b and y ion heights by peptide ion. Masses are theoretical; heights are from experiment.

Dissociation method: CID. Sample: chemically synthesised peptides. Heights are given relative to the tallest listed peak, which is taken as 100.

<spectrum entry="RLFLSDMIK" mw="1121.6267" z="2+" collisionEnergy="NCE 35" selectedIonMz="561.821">
<mz>732.404 976.528 863.444 391.237 530.345 260.197 966.533 488.768 706.380 506.264 593.296 617.377 853.449 417.261 270.192 483.770 265.676 432.226 366.706 309.192 427.228</mz>
<intensity>100.00 86.87 70.31 44.12 9.03 8.17 5.17 4.68 3.30 3.27 3.19 2.96 2.43 2.14 1.71 1.39 1.07 0.94 0.59 0.37 0.09</intensity>
<assignment>"b6" "b8" "b7" "y3" "b4" "y2" "y8" "b8++" "y6" "y4" "y5" "b5" "y7" "b3" "b2" "y8++" "b4++" "b7++" "b6++" "b5++" "y7++"</assignment>
</spectrum>

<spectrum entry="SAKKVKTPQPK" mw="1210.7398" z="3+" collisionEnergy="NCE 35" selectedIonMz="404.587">
<mz>321.719 469.277 527.343 484.798 372.224 372.242 570.325 244.166 533.324 463.295 235.142 514.335 642.430 285.666 159.076 562.861 420.769 147.113 415.266 349.713 698.420 287.171 797.488 743.477 208.137 840.530 925.583</mz>
<intensity>100.00 66.94 53.76 47.29 42.16 42.16 32.64 27.42 25.68 24.79 17.40 14.87 13.34 11.25 11.16 7.67 6.43 5.83 5.65 5.57 2.83 2.68 1.74 1.53 0.85 0.74 0.45</intensity>
<assignment>"b6++" "y4" "y9++" "b9++" "y3" "b7++" "y5" "y2" "b10++" "y8++" "y4++" "b5" "b6" "y5++" "b2" "y10++" "b8++" "y1" "b4" "y6++" "y6" "b3" "y7" "b7" "b4++" "b8" "y8"</assignment>
</spectrum>

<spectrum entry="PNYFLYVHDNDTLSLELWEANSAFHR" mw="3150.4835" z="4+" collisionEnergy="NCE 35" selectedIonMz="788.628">
<mz>980.803 926.449 752.354 1018.818 1059.498 780.384 731.358 839.731 931.438 1017.994 961.452 887.450 802.395 740.331 1001.984 1117.517 836.926 689.807 897.451 630.311 459.246 1128.027 530.283 706.668 680.326 1034.509 617.315 1177.562 635.319 798.382 559.262 736.868 401.701 944.963 632.293 1230.601 522.235 517.758 1175.555 311.151 410.872 615.804 375.166 1149.536 668.325 312.178 796.873 575.272 591.969 558.286 1211.073 466.223 1315.635 268.137 1359.644 491.581 1347.130 309.161 1263.579 366.183 373.177 265.645 1378.606 1592.738 1470.701 1559.760 1420.664 1479.654 1921.897 230.127 1472.728 1311.611</mz>
<intensity>100.00 43.90 42.94 32.20 27.20 25.46 22.55 19.36 18.23 17.97 17.96 14.47 14.17 13.90 12.72 12.42 12.22 10.77 9.88 9.36 9.21 8.90 8.57 8.03 7.62 7.62 7.40 7.22 6.90 6.84 6.51 6.15 6.05 5.01 4.99 4.90 4.48 4.43 4.39 3.85 3.83 3.68 3.04 3.02 2.95 2.85 2.83 2.71 2.65 2.42 2.35 2.13 2.12 1.99 1.74 1.70 1.59 1.44 1.43 1.36 0.90 0.89 0.86 0.73 0.68 0.63 0.46 0.35 0.26 0.21 0.21 0.16</intensity>
<assignment>"y24+++" "y23+++" "y19+++" "y25+++" "y18++" "y13++" "y6" "y21+++" "y8" "b17++" "b16++" "y15++" "y7" "b12++" "y17++" "y9" "y14++" "b11++" "b7" "y16+++" "y3" "y19++" "y4" "y18+++" "y11++" "b8" "y5" "y20++" "b5" "b6" "y9++" "y12++" "y7++" "y16++" "b10++" "y10" "b4" "b8++" "b19++" "y8+++" "y10+++" "y10++" "b3" "b9" "y17+++" "y2" "b13++" "b9++" "y15+++" "y14+++" "b20++" "y8++" "y22++" "y7+++" "y11" "y12+++" "b23++" "y5++" "b10" "y6++" "y9+++" "y4++" "b11" "b13" "y24++" "y13" "b24++" "b12" "b16" "y3++" "y12" "b22++"</assignment>
</spectrum>

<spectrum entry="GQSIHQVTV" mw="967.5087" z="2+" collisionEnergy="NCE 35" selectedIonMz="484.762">
<mz>750.389 426.222 219.134 783.436 851.437 386.203 456.251 583.320 186.087 523.262 446.261 392.222 375.698 696.404 651.321 273.119 326.164 318.202 348.706 292.164 262.135</mz>
<intensity>100.00 93.70 60.01 24.37 23.52 8.90 8.35 8.13 7.24 4.71 4.56 4.21 4.08 4.07 3.33 3.00 1.79 1.56 1.51 1.48 0.54</intensity>
<assignment>"b7" "b8++" "y2" "y7" "b8" "b4" "y8++" "y5" "b2" "b5" "y4" "y7++" "b7++" "y6" "b6" "b3" "b6++" "y3" "y6++" "y5++" "b5++"</assignment>
</spectrum>

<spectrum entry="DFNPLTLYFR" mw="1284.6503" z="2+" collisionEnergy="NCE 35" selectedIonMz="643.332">
<mz>909.519 512.285 485.251 1023.562 699.382 598.335 377.146 263.103 322.187 801.414 964.477 587.282 688.330 455.263 812.466 1111.546 474.198 350.195 406.737</mz>
<intensity>100.00 53.27 29.59 26.83 21.57 16.83 15.76 13.48 12.37 11.32 8.37 8.30 7.59 7.29 4.58 3.76 3.14 0.42 0.16</intensity>
<assignment>"y7" "y8++" "y3" "y8" "y5" "y4" "b3" "b2" "y2" "b7" "b8" "b5" "b6" "y7++" "y6" "b9" "b4" "y5++" "y6++"</assignment>
</spectrum>

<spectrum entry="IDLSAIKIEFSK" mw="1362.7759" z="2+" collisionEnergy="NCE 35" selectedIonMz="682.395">
<mz>568.340 751.435 625.853 864.519 1022.588 935.556 623.340 511.798 381.213 983.577 500.271 510.256 1135.672 854.535 613.356 1130.646 229.118 1217.678 234.145 468.282 342.202 492.292 741.451 429.234 1250.699 432.763 376.221 371.229 609.342 565.826</mz>
<intensity>100.00 23.67 22.02 21.45 19.23 15.72 15.53 13.57 10.16 9.80 9.34 7.07 5.40 5.10 4.63 4.32 3.26 3.13 2.38 2.25 2.13 1.98 1.41 1.36 1.22 0.71 0.21 0.19 0.17 0.13</intensity>
<assignment>"y10++" "y6" "y11++" "y7" "y9" "y8" "y5" "y9++" "y3" "b9" "b5" "y4" "y10" "b8" "b6" "b10" "b2" "b11" "y2" "y8++" "b3" "b9++" "b7" "b4" "y11" "y7++" "y6++" "b7++" "b11++" "b10++"</assignment>
</spectrum>

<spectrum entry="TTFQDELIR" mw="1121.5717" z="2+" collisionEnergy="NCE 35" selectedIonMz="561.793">
<mz>460.745 920.484 645.357 773.415 203.103 175.119 288.203 948.467 511.269 401.287 478.230 593.257 835.383 722.299 350.171 1021.531 387.211 323.182</mz>
<intensity>100.00 76.03 39.01 38.48 12.21 11.16 10.24 8.86 8.25 7.92 6.92 5.66 4.59 2.14 1.79 1.12 1.07 0.13</intensity>
<assignment>"y7++" "y7" "y5" "y6" "b2" "y1" "y2" "b8" "y8++" "y3" "b4" "b5" "b7" "b6" "b3" "y8" "y6++" "y5++"</assignment>
</spectrum>

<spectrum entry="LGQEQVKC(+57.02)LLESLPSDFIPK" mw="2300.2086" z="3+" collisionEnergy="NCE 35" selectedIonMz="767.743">
<mz>803.430 749.900 693.358 655.341 649.842 1003.546 972.990 916.514 244.166 1132.589 402.219 585.321 556.273 706.377 1056.551 873.479 899.456 1169.635 428.214 823.945 357.250 528.779 783.436 943.467 1498.793 504.318 1078.059 841.943 458.761 1298.677 1002.030 937.508 566.798 623.340 299.171 798.427 1245.672 759.897 1385.709 1066.059 472.237 1094.570 502.277 353.692 392.222 310.176 1595.846</mz>
<intensity>100.00 33.57 16.31 7.18 6.29 4.37 3.91 3.20 2.85 2.21 1.84 1.56 1.31 1.05 0.96 0.95 0.95 0.94 0.88 0.83 0.83 0.71 0.70 0.63 0.63 0.60 0.48 0.42 0.41 0.35 0.33 0.33 0.27 0.26 0.26 0.23 0.21 0.21 0.20 0.20 0.17 0.11 0.11 0.08 0.07 0.06 0.01</intensity>
<assignment>"y7" "b13++" "b12++" "b6" "b11++" "y9" "b17++" "y8" "y2" "y10" "y7++" "b10++" "b5" "y6" "b9" "y15++" "b16++" "b10" "b4" "y14++" "y3" "b9++" "b7" "b8" "b13" "y4" "b19++" "b15++" "y8++" "b11" "y17++" "y16++" "y10++" "y11++" "b3" "b14++" "y11" "y13++" "b12" "y18++" "b8++" "y19++" "y9++" "y6++" "b7++" "y5++" "b14"</assignment>
</spectrum>

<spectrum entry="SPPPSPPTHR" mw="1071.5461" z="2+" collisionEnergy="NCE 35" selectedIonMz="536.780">
<mz>444.738 888.469 791.416 493.264 607.331 185.092 282.145 466.230 694.363 396.212 898.442 347.685 175.119 510.278 304.169 379.198 413.226 449.725 312.178 761.383 660.335 563.282</mz>
<intensity>100.00 28.93 12.10 8.03 6.90 5.40 3.97 3.00 2.10 2.09 1.08 0.86 0.82 0.73 0.67 0.50 0.37 0.36 0.36 0.20 0.19 0.06</intensity>
<assignment>"y8++" "y8" "y7" "y9++" "y5" "b2" "b3" "b5" "y6" "y7++" "b9" "y6++" "y1" "y4" "y5++" "b4" "y3" "b9++" "y2" "b8" "b7" "b6"</assignment>
</spectrum>

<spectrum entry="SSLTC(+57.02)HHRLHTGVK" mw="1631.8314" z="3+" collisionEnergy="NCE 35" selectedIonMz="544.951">
<mz>729.891 743.870 673.349 474.280 622.825 405.751 773.407 694.336 686.293 490.230 615.301 389.203 404.250 175.071 665.825 654.393 823.352 303.203 288.155 343.650 246.181 810.494 947.553 1092.537 271.158 327.700 202.629 979.453 541.309 412.179 1084.612 147.113 1229.596</mz>
<intensity>100.00 74.56 65.92 26.42 17.75 12.12 10.80 10.11 8.54 7.76 7.10 4.21 4.11 4.04 3.99 3.52 2.09 1.55 1.25 0.95 0.87 0.86 0.59 0.48 0.48 0.44 0.43 0.28 0.13 0.11 0.11 0.07 0.06</intensity>
<assignment>"y12++" "b13++" "y11++" "y8++" "y10++" "y7++" "y13++" "b12++" "b6" "b8++" "b10++" "b4" "y4" "b2" "b11++" "y6" "b7" "y3" "b3" "b6++" "y2" "y7" "y8" "b9" "y5++" "y6++" "y4++" "b8" "y5" "b7++" "y9" "y1" "b10"</assignment>
</spectrum>

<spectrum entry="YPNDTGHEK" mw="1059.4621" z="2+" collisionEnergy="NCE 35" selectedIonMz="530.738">
<mz>449.207 571.283 490.193 800.353 400.680 261.123 914.364 686.310 897.406 457.686 393.164 785.321 276.155 470.236 413.214 375.166 286.145 648.262</mz>
<intensity>100.00 98.97 91.80 53.08 35.16 20.04 16.77 14.88 13.60 12.22 11.22 10.07 8.18 7.92 4.48 2.71 2.35 1.99</intensity>
<assignment>"y8++" "y5" "b4" "y7" "y7++" "b2" "b8" "y6" "y8" "b8++" "b7++" "b7" "y2" "y4" "y3" "b3" "y5++" "b6"</assignment>
</spectrum>

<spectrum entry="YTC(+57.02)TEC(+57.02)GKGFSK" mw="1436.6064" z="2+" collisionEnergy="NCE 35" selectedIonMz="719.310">
<mz>587.255 783.382 1013.472 637.779 912.424 1173.503 438.235 623.351 1204.476 655.239 1291.508 1000.386 234.145 265.118 566.330 381.213 1057.408 1274.550 425.149 646.258 815.270 526.197 507.240 872.291 456.716 602.742 392.195 529.208 312.179</mz>
<intensity>100.00 43.73 42.36 42.24 30.10 29.79 26.22 21.35 15.27 9.17 8.47 8.09 7.04 6.94 5.49 5.04 4.08 3.52 3.38 3.16 2.90 2.03 1.87 1.46 1.12 0.82 0.75 0.68 0.13</intensity>
<assignment>"y10++" "y7" "y9" "y11++" "y8" "y10" "y4" "y6" "b10" "b5" "b11" "b8" "y2" "b2" "y5" "y3" "b9" "y11" "b3" "b11++" "b6" "b4" "y9++" "b7" "y8++" "b10++" "y7++" "b9++" "y6++"</assignment>
</spectrum>

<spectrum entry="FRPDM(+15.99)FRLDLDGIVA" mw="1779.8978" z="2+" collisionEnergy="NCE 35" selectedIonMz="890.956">
<mz>711.845 516.257 846.432 597.790 796.898 1265.656 1477.736 817.422 810.360 740.356 702.367 1194.572 663.292 304.177 654.332 966.461 690.845 587.340 1079.546 540.276 1118.620 483.734 633.332 401.230 739.371 1380.683 971.552 486.280 474.256 1422.683 1479.705 1307.656 359.229</mz>
<intensity>100.00 30.20 26.37 23.22 18.92 16.59 7.21 6.45 6.12 5.02 4.75 4.42 3.92 3.91 3.35 2.33 2.29 1.89 1.80 1.80 1.72 1.57 1.16 1.14 1.14 1.08 1.03 0.79 0.72 0.62 0.58 0.26 0.14</intensity>
<assignment>"b11++" "b4" "b14++" "b9++" "b13++" "y11" "y13" "y14++" "b6" "b12++" "y7" "b9" "b5" "b2" "b10++" "b7" "y12++" "y6" "b8" "b8++" "y10" "b7++" "y11++" "b3" "y13++" "y12" "y9" "y9++" "y5" "b11" "b12" "b10" "y4"</assignment>
</spectrum>

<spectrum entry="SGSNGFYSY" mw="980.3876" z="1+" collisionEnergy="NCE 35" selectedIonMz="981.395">
<mz>800.321 713.289 550.226 837.341 750.309 636.266 432.177 579.245 403.157 346.136 894.363</mz>
<intensity>100.00 70.70 27.44 14.82 11.66 10.58 8.32 7.31 3.46 2.41 1.79</intensity>
<assignment>"b8" "b7" "b6" "y7" "y6" "y5" "y3" "y4" "b5" "b4" "y8"</assignment>
</spectrum>